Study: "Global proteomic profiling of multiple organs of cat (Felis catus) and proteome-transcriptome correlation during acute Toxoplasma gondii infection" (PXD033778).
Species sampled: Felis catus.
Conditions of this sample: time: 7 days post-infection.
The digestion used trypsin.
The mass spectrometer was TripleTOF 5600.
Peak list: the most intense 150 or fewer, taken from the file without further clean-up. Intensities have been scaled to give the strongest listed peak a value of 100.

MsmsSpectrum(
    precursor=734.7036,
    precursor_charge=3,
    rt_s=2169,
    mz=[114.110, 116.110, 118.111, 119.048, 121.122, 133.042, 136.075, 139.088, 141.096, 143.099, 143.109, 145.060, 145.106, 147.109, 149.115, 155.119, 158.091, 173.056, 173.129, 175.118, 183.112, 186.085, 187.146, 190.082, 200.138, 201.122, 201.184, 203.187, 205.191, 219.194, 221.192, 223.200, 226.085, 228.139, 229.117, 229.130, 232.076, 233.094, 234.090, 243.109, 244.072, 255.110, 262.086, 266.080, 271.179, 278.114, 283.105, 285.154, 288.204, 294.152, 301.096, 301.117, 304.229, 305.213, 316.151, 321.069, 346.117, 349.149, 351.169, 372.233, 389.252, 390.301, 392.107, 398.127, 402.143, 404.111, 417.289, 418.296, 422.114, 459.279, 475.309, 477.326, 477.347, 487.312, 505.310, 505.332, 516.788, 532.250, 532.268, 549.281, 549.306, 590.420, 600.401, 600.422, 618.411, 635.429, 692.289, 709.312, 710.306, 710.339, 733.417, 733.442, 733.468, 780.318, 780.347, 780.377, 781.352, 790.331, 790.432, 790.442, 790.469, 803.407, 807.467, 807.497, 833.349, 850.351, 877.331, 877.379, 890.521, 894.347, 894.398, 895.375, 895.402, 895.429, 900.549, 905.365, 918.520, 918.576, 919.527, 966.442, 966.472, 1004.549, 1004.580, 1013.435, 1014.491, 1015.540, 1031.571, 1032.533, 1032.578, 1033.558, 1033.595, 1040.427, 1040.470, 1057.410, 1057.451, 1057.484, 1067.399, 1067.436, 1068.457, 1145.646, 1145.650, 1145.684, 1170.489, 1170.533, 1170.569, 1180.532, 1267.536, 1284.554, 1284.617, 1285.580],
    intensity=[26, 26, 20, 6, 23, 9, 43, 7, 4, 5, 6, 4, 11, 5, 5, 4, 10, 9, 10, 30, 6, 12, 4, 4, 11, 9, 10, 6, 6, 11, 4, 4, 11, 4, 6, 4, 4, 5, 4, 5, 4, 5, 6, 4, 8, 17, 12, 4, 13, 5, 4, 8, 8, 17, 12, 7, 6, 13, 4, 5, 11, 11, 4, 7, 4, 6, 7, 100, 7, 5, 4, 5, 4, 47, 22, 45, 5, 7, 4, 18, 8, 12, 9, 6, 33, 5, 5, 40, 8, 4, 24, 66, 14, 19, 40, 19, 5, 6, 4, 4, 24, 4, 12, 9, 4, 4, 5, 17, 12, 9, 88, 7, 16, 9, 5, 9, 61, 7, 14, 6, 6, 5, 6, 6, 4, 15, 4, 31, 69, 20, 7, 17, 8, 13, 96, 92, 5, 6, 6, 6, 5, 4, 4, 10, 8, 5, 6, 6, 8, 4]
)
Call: [+304.2054]-LSLDGQNIYNAC[+57.0215]C[+57.0215]TLR (confidence 99%)
Molecular formula: C85[13C]7H152N27[15N]O30S2; Monoisotopic mass: 2201.0876 Da; Backbone bonds with an ion: 14 of 15; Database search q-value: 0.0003; Protein: Polypyrimidine tract-binding protein 1 (PTBP1, A0ABI8A651); Order not shown by the fragments: D4-G5
Labelled peaks:
418.296	b1
1057.451	y8
894.398	y7
1032.578	b7
918.520	b6
487.312	b2-H2O
505.332	b2
136.075	imm(Y)
780.347	y6
709.312	y5
618.411	b3
175.118	y1
116.110	tag reporter
114.110	tag reporter
790.469	b5
121.122	tag reporter
118.111	tag reporter
549.281	y4
1040.427	y8-NH3
877.379	y7-NH3
305.213	tag ion
278.114	int. YN
895.402	y7 13C
1015.540	b7-NH3
919.527	b6 13C
349.149	int. YNA
288.204	y2
890.521	a6
186.085	int. GQ
316.151	int. SLD
590.420	a3
390.301	a1
389.252	y3
158.091	y1-NH3
173.129	int. SL-CO
1170.533	y9
133.042	imm(C(cam))
600.401	b3-H2O
173.056	int. DG
201.122	int. SL
301.117	int. DGQ
271.179	y2-NH3
532.250	y4-NH3
321.069	int. C[+57.0215]C[+57.0215]
422.114	int. C[+57.0215]C[+57.0215]T
183.112	int. SL-H2O
346.117	int. NAC[+57.0215]
1267.536	y10-NH3
262.086	int. C[+57.0215]T
229.117	int. LD
1145.646	b8
692.289	y5-NH3
243.109	int. QN
477.326	a2
781.352	y6 13C
232.076	int. AC[+57.0215]
234.090	int. C[+57.0215]T-CO
392.107	int. AC[+57.0215]C[+57.0215]
145.060	int. DG-CO